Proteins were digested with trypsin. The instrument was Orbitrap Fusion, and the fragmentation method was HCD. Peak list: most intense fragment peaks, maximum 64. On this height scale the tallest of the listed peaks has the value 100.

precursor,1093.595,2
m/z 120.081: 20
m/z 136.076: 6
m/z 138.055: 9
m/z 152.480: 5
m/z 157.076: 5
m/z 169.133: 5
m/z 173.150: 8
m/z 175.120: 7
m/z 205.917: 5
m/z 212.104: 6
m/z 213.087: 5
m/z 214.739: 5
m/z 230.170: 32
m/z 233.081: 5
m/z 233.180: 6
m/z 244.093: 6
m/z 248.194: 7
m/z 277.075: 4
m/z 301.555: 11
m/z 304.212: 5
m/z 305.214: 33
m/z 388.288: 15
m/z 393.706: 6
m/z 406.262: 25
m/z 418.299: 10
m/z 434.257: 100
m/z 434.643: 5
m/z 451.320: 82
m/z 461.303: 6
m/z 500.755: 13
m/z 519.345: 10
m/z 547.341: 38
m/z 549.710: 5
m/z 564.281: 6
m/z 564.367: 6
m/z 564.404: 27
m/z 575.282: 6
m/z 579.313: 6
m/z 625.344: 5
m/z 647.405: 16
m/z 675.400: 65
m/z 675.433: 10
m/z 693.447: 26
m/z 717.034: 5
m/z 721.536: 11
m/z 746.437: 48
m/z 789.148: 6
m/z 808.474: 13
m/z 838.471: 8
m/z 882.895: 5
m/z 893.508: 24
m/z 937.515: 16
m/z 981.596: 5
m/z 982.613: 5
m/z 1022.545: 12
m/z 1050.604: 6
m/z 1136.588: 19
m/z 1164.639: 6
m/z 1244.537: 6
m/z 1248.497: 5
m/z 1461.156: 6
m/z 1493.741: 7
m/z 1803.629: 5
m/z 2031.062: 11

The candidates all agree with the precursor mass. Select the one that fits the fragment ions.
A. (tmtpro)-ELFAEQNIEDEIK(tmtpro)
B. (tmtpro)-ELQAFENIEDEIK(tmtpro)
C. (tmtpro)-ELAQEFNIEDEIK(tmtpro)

Candidate B. Number of matched b and y ions: 12 for A, 15 for B and 13 for C.

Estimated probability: 0.99
Assignments: 120.08 = imm(F), 244.09 = EN internal, 305.21 = intact tag, 406.26 = a1, 434.26 = b1, 451.32 = y1, 519.35 = a2, 547.34 = b2, 564.40 = y2, 647.41 = a3, 675.40 = b3, 675.43 = y3-H2O, 693.45 = y3, 746.44 = b4, 808.47 = y4, 893.51 = b5, 937.52 = y5, 1022.55 = b6, 1050.60 = y6, 1136.59 = b7, 1164.64 = y7, 1493.74 = b10